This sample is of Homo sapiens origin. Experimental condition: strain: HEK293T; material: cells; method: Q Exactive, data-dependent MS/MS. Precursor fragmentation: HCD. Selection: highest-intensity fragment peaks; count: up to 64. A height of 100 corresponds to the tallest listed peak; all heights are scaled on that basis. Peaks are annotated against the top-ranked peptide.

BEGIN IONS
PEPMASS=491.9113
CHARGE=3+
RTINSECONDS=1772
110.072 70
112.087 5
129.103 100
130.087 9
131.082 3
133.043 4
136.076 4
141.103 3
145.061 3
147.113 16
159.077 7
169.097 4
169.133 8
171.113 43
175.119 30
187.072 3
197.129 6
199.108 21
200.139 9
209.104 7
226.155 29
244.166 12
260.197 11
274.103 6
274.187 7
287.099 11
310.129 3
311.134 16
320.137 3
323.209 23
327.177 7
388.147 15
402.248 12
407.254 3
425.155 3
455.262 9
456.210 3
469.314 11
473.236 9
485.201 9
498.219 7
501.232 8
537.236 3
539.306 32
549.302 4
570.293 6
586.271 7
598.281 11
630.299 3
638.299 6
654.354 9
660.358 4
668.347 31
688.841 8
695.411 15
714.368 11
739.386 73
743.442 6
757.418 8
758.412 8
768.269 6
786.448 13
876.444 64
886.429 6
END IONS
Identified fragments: y1 = 175.12 | y2 = 274.19 | y3 = 402.25 | y4 = 539.31 | y5 = 668.35 | y6 = 739.39 | y7 = 876.44 | y12^2+ = 688.84 | b2 = 199.11 | b5 = 485.20 | b6 = 598.28 | a2 = 171.11 | a6 = 570.29 | int TG-CO = 131.08 | int TG = 159.08 | int HA = 209.10 | int TGD = 274.10 | int GDN = 287.10 | int TGDN = 388.15 | imm(H) = 110.07 | imm(R-NH3) = 112.09
Possible sequences:
- PTGDNIHAEHQVR - 99%
Bond coverage: 10 of 12
Protein: Pumilio homolog 1 (PUM1, Q14671)
Observed mass: 1472.712 Da
Order taken from the database: G3-N5